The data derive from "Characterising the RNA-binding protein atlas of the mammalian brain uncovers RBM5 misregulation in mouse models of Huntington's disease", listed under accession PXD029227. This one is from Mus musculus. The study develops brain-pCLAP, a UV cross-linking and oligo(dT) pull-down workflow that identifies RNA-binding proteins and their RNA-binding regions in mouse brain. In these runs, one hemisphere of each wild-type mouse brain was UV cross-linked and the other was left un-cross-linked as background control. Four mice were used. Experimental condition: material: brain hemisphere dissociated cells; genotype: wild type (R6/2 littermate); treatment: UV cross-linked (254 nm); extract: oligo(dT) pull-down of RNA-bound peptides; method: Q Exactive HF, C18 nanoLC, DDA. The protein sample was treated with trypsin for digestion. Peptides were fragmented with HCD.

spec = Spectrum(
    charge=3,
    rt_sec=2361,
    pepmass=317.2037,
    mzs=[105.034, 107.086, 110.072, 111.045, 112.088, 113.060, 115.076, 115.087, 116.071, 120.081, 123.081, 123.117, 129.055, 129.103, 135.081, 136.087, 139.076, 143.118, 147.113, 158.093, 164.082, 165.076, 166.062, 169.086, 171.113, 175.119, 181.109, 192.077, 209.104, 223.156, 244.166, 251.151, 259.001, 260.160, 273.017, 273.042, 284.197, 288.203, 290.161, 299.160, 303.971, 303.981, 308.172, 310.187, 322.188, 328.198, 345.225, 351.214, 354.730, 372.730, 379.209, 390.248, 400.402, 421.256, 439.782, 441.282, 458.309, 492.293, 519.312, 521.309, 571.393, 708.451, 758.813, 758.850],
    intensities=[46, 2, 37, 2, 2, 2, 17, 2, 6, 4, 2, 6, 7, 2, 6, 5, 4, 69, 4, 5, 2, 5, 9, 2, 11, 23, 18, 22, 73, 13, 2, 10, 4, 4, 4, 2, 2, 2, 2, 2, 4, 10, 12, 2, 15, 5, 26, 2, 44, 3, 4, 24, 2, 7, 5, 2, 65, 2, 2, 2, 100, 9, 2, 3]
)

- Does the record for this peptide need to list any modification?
  Negative.

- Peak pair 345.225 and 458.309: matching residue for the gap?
  The interval measures 113.084 and matches leucine or isoleucine (L/I), residue mass 113.084.

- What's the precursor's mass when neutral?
  948.589 Da = 3 × (m/z − 1.00728).

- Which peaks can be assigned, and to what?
  - y5, 571.393
- internal AH, 209.104
- a2, 143.118
- y4, 458.309
- y6²⁺, 354.730
- immonium H, 110.072
- y3, 345.225
- y7²⁺, 390.248
- y1, 175.119
- internal AH-CO, 181.109
- internal AHI, 322.188
- internal HI-CO, 223.156
- internal VAH, 308.172
- b2, 171.113
- internal HI, 251.151
- y6, 708.451
- internal VAHI, 421.256
- y8²⁺, 439.782
- y3-NH3, 328.198
- y1-NH3, 158.093
- b4, 379.209
- b5, 492.293
- y4-NH3, 441.282
- internal ILG, 284.197
- a4, 351.214
- immonium R-NH3, 112.088
- y2, 288.203

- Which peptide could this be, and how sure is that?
  AVAHILGIR
Certainty: 99%

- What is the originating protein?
  Fatty acid synthase (Fasn, P19096), residues 2124 to 2132.

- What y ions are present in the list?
  y1, y2, y3, y4, y5, y6, y7 and y8.

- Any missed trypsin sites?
  None were missed.

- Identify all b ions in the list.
  b2, b4 and b5.